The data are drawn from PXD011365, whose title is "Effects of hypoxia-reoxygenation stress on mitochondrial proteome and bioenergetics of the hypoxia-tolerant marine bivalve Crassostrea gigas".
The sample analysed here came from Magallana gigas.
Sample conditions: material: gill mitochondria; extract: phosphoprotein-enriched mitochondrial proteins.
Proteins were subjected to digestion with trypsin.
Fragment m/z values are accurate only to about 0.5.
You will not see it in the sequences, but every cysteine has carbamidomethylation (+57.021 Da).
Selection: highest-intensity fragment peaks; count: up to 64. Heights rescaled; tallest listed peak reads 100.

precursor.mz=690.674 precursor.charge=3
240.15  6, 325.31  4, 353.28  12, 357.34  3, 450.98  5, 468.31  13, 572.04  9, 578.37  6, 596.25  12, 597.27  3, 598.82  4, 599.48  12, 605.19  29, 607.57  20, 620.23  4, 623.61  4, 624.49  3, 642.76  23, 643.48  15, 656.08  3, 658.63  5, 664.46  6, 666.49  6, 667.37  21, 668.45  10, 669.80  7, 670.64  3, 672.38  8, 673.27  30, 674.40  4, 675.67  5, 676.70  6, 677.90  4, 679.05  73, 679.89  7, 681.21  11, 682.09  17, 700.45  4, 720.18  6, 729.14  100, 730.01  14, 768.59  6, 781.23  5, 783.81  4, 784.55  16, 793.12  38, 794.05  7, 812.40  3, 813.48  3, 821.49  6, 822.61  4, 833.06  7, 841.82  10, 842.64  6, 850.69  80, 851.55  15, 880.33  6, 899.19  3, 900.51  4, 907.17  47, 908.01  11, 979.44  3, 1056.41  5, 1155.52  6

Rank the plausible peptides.
EQLDQATAANQSLTSDIHK (confidence 0.99)

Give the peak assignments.
b2-18 = 240.15, b3-18 = 353.28, b4-18 = 468.31, y10(2+) = 572.04, b5-18 = 596.25, y5 = 599.48, y17(3+) = 605.19, y11(2+) = 607.57, y12(2+) = 642.76, b6-18 = 667.37, b6-18 M+1 = 668.45, y6 = 700.45, y14(2+) = 729.14, y15(2+) = 793.12, y16-18(2+) or y16-17(2+) = 841.82, y16(2+) = 850.69, y8 = 900.51, y17(2+) = 907.17